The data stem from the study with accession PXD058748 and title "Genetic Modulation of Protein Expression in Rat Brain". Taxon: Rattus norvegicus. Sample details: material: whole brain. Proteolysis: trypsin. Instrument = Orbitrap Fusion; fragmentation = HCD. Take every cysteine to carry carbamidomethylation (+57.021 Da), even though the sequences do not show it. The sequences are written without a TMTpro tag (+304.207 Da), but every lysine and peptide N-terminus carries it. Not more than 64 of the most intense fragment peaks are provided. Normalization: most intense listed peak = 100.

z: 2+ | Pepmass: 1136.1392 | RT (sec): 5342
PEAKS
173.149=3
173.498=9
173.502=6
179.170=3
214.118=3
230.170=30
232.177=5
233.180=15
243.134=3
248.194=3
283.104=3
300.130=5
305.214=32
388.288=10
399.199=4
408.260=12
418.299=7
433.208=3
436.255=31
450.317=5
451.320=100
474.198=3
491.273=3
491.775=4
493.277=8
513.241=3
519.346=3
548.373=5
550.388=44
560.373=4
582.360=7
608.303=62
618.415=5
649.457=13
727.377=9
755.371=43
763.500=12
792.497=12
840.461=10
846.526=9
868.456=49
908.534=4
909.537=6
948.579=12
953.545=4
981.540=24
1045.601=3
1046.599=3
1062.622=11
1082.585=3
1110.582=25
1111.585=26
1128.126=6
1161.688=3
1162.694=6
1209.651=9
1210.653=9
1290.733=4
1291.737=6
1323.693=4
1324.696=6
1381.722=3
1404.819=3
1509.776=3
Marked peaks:
214.118,internal-VN
243.134,internal-IE
300.130,internal-NGQ
305.214,cleaved tag
399.199,internal-VNGQ
408.260,a1
433.208,internal-GDFL
436.255,b1
451.320,y1
493.277,b2
550.388,y2
608.303,b3
649.457,y3
727.377,a4
755.371,b4
763.500,y4
840.461,a5
868.456,b5
948.579,y6
953.545,a6
981.540,b6
1045.601,y7-NH3
1046.599,y7-NH3 isotope
1062.622,y7
1082.585,a7
1110.582,b7
1111.585,b7 isotope
1161.688,y8
1209.651,b8
1210.653,b8 isotope
1290.733,y9
1291.737,y9 isotope
1323.693,b9
Plausible peptides: {"MGDFLIEVNGQNVVK": 0.99}
Mods: only the fixed ones
Monoisotopic mass: 2270.2590 Da
Error: +2.1 ppm
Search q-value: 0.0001